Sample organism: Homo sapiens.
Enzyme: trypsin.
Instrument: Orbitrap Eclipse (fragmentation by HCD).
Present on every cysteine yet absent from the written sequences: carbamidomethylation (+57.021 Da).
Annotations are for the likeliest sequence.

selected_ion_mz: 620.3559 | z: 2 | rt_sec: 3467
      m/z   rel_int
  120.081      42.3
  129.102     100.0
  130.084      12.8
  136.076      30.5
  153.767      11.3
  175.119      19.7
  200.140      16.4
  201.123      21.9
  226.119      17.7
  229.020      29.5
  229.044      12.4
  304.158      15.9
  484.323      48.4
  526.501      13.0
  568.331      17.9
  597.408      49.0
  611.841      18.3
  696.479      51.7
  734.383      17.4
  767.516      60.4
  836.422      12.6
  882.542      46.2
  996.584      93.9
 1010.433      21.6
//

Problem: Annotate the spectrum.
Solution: 175.119 y1, 226.119 b2-H2O, 484.323 y4, 597.408 y5, 611.841 parent-NH3²⁺, 696.479 y6, 767.516 y7, 836.422 b8-NH3, 882.542 y8, 996.584 y9

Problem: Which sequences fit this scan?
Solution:
- DKNDAVLPLVR (0.99)